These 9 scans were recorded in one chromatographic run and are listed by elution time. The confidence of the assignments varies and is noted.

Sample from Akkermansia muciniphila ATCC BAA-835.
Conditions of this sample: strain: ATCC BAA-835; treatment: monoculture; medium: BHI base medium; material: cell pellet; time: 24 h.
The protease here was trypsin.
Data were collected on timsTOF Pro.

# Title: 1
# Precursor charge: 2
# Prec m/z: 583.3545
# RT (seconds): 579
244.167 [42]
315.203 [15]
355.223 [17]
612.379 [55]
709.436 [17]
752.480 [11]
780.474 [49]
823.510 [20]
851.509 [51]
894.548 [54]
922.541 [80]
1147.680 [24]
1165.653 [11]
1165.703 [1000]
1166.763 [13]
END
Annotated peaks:
- 244.17: y2 +PK
- 315.20: y3 +A
- 612.38: b6
- 709.44: b7 +P
- 355.22: b7²⁺
- 780.47: b8 +A
- 851.51: b9 +A
- 922.54: b10 +A
- 752.48: a8
- 823.51: a9
- 894.55: a10
- 1165.70: parent
Peptide: RLVTAAPAAAPK
ID confidence: 0.90
Explained intensity: 97% | Neutral mass: 1164.694 Da

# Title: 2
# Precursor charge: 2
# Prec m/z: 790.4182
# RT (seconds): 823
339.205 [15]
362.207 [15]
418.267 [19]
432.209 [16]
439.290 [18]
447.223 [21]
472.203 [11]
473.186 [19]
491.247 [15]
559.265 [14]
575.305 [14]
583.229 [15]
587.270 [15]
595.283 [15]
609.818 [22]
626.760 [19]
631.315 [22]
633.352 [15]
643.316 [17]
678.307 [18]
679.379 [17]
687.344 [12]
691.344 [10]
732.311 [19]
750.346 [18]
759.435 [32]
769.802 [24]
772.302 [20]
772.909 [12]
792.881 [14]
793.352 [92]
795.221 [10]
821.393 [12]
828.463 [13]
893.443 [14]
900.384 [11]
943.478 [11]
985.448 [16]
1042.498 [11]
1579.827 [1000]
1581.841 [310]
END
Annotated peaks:
- 362.21: y3 +TNK
- 491.25: y4 +E
- 821.39: y7 +QTT
- 575.31: b5
- 759.44: b7 +LA
- 609.82: b11²⁺
- 559.27: y10-NH3²⁺
- 1579.83: parent
Peptide: KAVFELAQTTETNK
ID confidence: 0.60
Also possible: anything else 0.40
Neutral mass: 1578.822 Da

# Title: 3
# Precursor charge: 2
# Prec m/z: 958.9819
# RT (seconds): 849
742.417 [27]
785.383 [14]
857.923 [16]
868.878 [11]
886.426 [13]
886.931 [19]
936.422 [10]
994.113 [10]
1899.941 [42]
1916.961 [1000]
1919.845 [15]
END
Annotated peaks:
- 742.42: y6
- 857.92: y14²⁺
- 1916.96: parent
Peptide: TTTLYAC[Carbamidomethyl]LNHINRPDK
ID confidence: 0.60
Also possible: anything else 0.40
Neutral mass: 1915.949 Da

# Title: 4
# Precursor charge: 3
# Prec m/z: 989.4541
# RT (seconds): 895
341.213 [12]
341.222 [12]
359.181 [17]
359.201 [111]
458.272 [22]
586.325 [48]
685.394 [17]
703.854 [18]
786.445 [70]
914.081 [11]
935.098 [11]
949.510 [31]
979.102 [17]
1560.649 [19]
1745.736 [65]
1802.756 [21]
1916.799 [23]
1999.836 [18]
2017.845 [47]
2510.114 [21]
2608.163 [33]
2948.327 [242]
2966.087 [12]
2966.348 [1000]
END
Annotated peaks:
- 359.20: y3 +PSR
- 458.27: y4 +V
- 586.33: y5 +Q
- 685.39: y6 +V
- 786.45: y7 +T
- 949.51: y8 +Y
- 703.85: y13²⁺
- 341.22: b4
- 1560.65: b16
- 1745.74: b18 +NA
- 1802.76: b19 +G
- 1916.80: b20 +N
- 2017.85: b21 +T
- 2608.16: b26
- 1999.84: b21-H2O
- 2966.35: parent
Peptide: GAVLDSDFHNGSTGDSNAGNTYTVQVPSR
ID confidence: 0.90
Explained intensity: 82% | Neutral mass: 2965.340 Da

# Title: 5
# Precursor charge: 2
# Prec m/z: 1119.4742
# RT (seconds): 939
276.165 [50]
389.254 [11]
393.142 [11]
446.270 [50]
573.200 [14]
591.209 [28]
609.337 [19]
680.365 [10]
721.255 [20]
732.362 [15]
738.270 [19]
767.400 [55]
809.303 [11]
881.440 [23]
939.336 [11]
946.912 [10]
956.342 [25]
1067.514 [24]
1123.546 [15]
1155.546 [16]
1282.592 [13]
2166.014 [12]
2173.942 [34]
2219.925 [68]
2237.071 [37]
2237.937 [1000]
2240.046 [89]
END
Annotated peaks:
- 276.17: y2 +TR
- 389.25: y3 +I
- 446.27: y4 +G
- 609.34: y5 +Y
- 680.37: y6 +A
- 767.40: y7 +S
- 881.44: y8 +N
- 1067.51: y10 +GE
- 1282.59: y13 +GAS
- 591.21: b5
- 738.27: b6 +F
- 809.30: b7 +A
- 956.34: b8 +M[Oxidation]
- 573.20: b5-H2O
- 721.26: b6-NH3
- 2237.94: parent
Peptide: TNMDEFAM[Oxidation]GASGENSAYGITR
ID confidence: 0.99
Explained intensity: 81% | Neutral mass: 2236.934 Da

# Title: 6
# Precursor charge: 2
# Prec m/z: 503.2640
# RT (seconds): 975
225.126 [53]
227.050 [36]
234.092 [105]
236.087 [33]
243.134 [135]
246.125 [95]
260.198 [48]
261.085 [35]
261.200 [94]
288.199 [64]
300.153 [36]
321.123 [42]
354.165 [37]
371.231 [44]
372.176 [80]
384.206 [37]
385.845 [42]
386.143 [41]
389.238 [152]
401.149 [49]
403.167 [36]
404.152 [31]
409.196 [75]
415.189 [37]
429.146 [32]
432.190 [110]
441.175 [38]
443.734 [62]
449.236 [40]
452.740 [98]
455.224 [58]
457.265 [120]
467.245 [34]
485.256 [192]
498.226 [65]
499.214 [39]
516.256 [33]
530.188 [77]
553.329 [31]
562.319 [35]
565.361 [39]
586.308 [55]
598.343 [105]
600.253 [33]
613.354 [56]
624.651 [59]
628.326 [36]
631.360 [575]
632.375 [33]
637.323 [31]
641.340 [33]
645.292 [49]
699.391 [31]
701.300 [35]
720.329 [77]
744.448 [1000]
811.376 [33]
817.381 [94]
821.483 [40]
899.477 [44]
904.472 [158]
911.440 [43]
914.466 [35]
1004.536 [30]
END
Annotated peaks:
- 260.20: y2 +LK
- 389.24: y3 +E
- 631.36: y5 +EI
- 744.45: y6 +I
- 904.47: y7 +C[Carbamidomethyl]
- 452.74: y7²⁺
- 371.23: y3-H2O
- 613.35: y5-H2O
- 443.73: y7-H2O²⁺
- 234.09: a2
- 243.13: internal-IE
- 354.17: internal-EIE-H2O
- 372.18: internal-EIE
- 485.26: internal-IEIE
Peptide: TC[Carbamidomethyl]IEIELK
ID confidence: 0.90
Explained intensity: 52% | Neutral mass: 1004.513 Da

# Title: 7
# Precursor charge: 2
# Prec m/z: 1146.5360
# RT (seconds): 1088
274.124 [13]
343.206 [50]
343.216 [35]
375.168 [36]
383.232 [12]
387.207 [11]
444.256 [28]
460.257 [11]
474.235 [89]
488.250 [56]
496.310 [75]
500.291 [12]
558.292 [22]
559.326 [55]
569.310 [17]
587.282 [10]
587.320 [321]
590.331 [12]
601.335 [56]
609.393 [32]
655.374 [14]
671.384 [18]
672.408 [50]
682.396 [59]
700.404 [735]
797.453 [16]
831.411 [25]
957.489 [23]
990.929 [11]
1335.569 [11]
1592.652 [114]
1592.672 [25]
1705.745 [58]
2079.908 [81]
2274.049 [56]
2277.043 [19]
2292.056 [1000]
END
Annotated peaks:
- 343.21: y3 +PAR
- 444.26: y4 +T
- 558.29: y5 +N
- 671.38: y6 +L
- 831.41: y7 +C[Carbamidomethyl]
- 1335.57: y12
- 1592.65: y14 +PC[Carbamidomethyl]
- 1705.75: y15 +I
- 2079.91: y18 +TC[Carbamidomethyl]I
- 474.24: b4
- 587.32: b5 +I
- 700.40: b6 +I
- 797.45: b7 +P
- 957.49: b8 +C[Carbamidomethyl]
- 569.31: b5-H2O
- 682.40: b6-H2O
- 559.33: a5
- 672.41: a6
- 2292.06: parent
- 375.17: internal-TC[Carbamidomethyl]I
- 387.21: internal-C[Carbamidomethyl]II
- 488.25: internal-TC[Carbamidomethyl]II
Peptide: IVTC[Carbamidomethyl]IIPC[Carbamidomethyl]GTC[Carbamidomethyl]DAC[Carbamidomethyl]LNTPAR
ID confidence: 0.99
Explained intensity: 88% | Neutral mass: 2291.057 Da

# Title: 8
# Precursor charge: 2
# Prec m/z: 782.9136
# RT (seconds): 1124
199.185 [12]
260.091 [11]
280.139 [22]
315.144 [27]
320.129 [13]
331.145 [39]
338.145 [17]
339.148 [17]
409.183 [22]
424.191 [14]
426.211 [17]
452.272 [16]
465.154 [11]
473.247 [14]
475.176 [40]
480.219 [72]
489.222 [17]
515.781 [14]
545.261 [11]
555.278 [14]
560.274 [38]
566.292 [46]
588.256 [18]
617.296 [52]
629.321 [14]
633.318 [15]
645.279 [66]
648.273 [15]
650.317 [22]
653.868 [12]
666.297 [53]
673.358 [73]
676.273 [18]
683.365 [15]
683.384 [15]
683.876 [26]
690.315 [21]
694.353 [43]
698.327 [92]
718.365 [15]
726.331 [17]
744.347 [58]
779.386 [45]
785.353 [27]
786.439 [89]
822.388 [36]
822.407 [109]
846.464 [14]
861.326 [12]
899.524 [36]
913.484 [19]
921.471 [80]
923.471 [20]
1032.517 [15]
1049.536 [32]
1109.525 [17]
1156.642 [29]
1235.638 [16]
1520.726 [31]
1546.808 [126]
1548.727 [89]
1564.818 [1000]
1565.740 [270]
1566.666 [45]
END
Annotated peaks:
- 473.25: y4
- 560.27: y5 +S
- 673.36: y6 +L
- 786.44: y7 +I
- 899.52: y8 +L
- 1156.64: y10 +AW
- 338.15: b3 +EAH
- 409.18: b4 +A
- 480.22: b5 +A
- 666.30: b6 +W
- 779.39: b7 +L
- 1564.82: parent
Peptide: EAHAAWLILSSPNR
ID confidence: 0.90
Explained intensity: 45% | Neutral mass: 1563.813 Da

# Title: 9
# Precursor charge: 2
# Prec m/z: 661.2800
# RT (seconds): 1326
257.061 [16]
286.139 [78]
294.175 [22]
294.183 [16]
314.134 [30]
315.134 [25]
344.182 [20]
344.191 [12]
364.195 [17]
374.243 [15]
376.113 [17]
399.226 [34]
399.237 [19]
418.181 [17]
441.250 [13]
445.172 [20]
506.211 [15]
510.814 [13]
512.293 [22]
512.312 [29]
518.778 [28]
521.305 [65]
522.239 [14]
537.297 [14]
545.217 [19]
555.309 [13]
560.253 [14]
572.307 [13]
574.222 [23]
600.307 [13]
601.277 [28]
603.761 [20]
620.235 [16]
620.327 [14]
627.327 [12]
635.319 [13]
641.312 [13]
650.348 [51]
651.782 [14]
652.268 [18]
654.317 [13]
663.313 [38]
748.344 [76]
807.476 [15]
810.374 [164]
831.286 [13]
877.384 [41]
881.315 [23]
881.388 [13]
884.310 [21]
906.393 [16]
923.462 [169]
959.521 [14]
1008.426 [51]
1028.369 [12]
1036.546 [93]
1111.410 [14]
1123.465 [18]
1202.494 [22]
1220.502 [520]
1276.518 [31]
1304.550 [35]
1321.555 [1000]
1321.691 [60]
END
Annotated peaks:
- 294.18: y2 +FK
- 441.25: y3 +F
- 601.28: y4 +C[Carbamidomethyl]
- 748.34: y5 +F
- 877.38: y6 +E
- 1008.43: y7 +M
- 1123.47: y8 +D
- 1220.50: y9 +P
- 314.13: b3 +TPD
- 445.17: b4 +M
- 574.22: b5 +E
- 881.32: b7 +FC[Carbamidomethyl]
- 1028.37: b8 +F
- 1202.49: y9-H2O
- 286.14: a3
- 652.27: parent-H2O²⁺
- 1321.56: parent
- 376.11: internal-DME
- 620.24: internal-PDMEF
Peptide: TPDMEFC[Carbamidomethyl]FFK
ID confidence: 0.99
Explained intensity: 61% | Neutral mass: 1320.545 Da